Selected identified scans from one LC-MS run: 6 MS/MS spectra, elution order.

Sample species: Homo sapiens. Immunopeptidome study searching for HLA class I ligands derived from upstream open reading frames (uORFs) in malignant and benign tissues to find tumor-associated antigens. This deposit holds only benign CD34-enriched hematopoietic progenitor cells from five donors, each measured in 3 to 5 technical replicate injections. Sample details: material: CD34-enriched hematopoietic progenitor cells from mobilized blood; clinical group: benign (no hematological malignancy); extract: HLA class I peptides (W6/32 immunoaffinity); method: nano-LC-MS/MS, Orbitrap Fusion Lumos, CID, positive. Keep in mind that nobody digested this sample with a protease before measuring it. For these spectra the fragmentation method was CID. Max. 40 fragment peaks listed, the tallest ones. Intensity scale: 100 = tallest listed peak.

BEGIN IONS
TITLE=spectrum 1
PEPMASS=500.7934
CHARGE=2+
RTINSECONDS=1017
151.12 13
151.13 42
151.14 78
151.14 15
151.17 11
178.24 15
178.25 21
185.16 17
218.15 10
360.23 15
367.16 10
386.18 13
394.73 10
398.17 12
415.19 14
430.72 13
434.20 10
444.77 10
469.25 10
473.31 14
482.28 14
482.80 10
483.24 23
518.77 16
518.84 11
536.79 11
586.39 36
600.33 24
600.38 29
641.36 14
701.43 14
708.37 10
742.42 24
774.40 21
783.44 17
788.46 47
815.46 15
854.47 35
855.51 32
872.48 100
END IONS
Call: KGNDIIAAAK
Confidence in the match: 0.99
Labelled peaks:
872.48,y9+
586.39,y6+
854.47,b9+
783.44,b8+
815.46,y8+
360.23,y4+
473.31,y5+
415.19,b4+
701.43,y7+
641.36,b6+
398.17,b4-NH3+
218.15,y2+

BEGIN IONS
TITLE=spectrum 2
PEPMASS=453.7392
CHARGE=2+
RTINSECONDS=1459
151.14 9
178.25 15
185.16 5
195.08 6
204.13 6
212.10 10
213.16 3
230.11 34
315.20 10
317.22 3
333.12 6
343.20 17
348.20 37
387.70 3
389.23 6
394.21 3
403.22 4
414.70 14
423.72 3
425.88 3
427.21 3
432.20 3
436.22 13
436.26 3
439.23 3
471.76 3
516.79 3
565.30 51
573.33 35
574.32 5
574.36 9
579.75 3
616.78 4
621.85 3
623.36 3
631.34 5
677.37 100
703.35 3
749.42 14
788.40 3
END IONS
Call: TQCGSLIGK
Confidence in the match: 0.99
Labelled peaks:
677.37,y7+
230.11,b2+
212.10,b2-H2O+
574.36,y6+
333.12,b3+
204.13,y2+
403.22,y8++
317.22,y3+
703.35,b7+
394.21,y8-H2O++
788.40,y8-NH3+

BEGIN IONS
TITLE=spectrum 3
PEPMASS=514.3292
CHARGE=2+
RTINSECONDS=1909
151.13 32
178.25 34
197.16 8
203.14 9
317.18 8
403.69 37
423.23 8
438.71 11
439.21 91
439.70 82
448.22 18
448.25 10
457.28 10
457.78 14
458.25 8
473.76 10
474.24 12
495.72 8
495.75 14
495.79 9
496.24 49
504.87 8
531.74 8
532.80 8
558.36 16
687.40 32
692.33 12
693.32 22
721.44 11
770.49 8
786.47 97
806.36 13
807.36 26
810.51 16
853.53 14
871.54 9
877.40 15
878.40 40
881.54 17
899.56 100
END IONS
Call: KLVENILAK
Confidence in the match: 0.99
Labelled peaks:
899.56,y8+
786.47,y7+
687.40,y6+
881.54,b8+
558.36,y5+
810.51,b7+

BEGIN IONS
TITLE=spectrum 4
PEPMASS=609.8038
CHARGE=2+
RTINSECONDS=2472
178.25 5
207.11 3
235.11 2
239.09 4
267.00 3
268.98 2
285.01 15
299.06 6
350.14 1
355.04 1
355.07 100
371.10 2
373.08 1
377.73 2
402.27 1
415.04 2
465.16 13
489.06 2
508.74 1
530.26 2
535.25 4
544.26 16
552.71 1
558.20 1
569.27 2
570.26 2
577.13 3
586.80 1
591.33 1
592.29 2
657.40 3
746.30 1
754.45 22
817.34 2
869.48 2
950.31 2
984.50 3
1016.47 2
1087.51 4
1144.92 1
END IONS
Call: SFDDPPSAKAAI
Confidence in the match: 0.99
Labelled peaks:
754.45,y8+
544.26,b11++
465.16,b4+
535.25,b11-H2O++
1087.51,b11+
984.50,y10+
207.11,a2+
657.40,y7+
1016.47,b10+
817.34,b8+
235.11,b2+
869.48,y9+
377.73,y8++
350.14,b3+
402.27,y4+
508.74,b10++
746.30,b7+

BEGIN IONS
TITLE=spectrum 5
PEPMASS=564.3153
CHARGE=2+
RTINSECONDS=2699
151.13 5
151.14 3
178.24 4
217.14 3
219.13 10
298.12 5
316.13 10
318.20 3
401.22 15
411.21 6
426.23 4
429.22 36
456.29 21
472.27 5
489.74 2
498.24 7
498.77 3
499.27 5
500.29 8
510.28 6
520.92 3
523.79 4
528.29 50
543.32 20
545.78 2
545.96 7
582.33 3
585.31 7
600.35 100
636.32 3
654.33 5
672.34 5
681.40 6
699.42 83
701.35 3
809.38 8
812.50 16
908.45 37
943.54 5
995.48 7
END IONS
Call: SPMIVGSPRAL
Confidence in the match: 0.99
Labelled peaks:
600.35,y6+
699.42,y7+
528.29,b5+
429.22,b4+
456.29,y4+
543.32,y5+
812.50,y8+
401.22,a4+
316.13,b3+
500.29,a5+
585.31,b6+
510.28,b5-H2O+
681.40,y7-H2O+
411.21,b4-H2O+
672.34,b7+
472.27,y9++
943.54,y9+
654.33,b7-H2O+
298.12,b3-H2O+
582.33,y6-H2O+
498.77,b10++

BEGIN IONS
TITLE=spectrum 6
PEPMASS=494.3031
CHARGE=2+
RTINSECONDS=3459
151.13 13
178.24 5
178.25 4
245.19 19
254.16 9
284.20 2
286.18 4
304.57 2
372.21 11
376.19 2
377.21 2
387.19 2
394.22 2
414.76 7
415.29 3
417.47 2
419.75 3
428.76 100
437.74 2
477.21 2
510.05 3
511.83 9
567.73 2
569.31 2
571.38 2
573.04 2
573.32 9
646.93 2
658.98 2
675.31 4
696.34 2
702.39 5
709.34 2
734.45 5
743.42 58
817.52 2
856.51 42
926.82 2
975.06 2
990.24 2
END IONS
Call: RPYGVGLLI
Confidence in the match: 0.99
Labelled peaks:
428.76,b8++
743.42,b7+
856.51,b8+
245.19,y2+
372.21,b7++
254.16,b2+
573.32,b5+
734.45,y7+
419.75,b8-H2O++
415.29,y4+
571.38,y6+
284.20,internal GLL